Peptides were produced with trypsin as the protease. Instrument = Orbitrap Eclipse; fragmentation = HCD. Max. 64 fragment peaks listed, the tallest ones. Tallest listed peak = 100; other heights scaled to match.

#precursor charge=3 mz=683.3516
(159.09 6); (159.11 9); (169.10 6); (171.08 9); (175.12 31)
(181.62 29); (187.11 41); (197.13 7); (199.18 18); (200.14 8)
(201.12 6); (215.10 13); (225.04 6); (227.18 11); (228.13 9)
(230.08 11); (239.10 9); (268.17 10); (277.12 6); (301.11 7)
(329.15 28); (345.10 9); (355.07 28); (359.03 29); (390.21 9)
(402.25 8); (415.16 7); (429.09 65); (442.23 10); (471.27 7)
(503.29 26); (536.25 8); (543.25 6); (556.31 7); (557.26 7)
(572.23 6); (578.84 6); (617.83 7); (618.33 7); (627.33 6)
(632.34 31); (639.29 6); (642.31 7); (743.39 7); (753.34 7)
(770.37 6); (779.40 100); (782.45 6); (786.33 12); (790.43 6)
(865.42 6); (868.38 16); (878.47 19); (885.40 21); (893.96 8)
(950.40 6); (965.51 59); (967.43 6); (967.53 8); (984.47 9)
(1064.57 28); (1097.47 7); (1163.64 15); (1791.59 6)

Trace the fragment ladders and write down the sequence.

Precursor: m/z 683.3516; charge: 3+; neutral mass: 2047.033 Da.

y series, reading in from the C-terminus, initial value water plus a proton (19.018):
y1 175.12: +156.10 = R
y3 402.25: +227.13 = a gap, perhaps A + R, or L/I + N, or Q + V
y4 503.29: +101.04 = T
y5 632.34: +129.05 = E
y6 779.40: +147.06 = F
y7 878.47: +99.07 = V
y8 965.51: +87.04 = S
y9 1064.57: +99.06 = V
y10 1163.64: +99.07 = V
From the final y ion to the whole peptide (MH+): 884.40 = unidentified residues

Beginning at a proton (1.007), read the b ions from the N-terminus:
b2 215.10: +214.09 = a gap, perhaps D + V
b3 329.15: +114.05 = N
b4 442.23: +113.08 = L/I
b5 557.26: +115.03 = D
b7 786.33: +229.07 = a gap, perhaps D + N
b8 885.40: +99.07 = V
b9 984.47: +99.07 = V

Putting the steps together: [gap 214.09]NLD[gap 229.07]VVVSVFET[gap 227.13]R. This is not a full sequence. Any L could be I.

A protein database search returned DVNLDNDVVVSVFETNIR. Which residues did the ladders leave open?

214.09: DV, 214.095 by calculation
229.07: ND, 229.070 by calculation
227.13: NI, 227.127 by calculation
The peptide's calculated mass is 2047.022 Da.

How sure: 99%
Peak assignments: [(175.12, "y1"), (187.11, "a2"), (200.14, "int(NL-CO)"), (215.10, "b2"), (228.13, "int(NL)"), (230.08, "int(DN)"), (277.12, "int(FE)"), (329.15, "b3"), (345.10, "int(DND)"), (390.21, "y6(2+)"), (402.25, "y3"), (442.23, "b4"), (503.29, "y4"), (557.26, "b5"), (632.34, "y5"), (779.40, "y6"), (786.33, "b7"), (868.38, "b8-NH3"), (878.47, "y7"), (885.40, "b8"), (965.51, "y8"), (984.47, "b9"), (1064.57, "y9"), (1163.64, "y10")]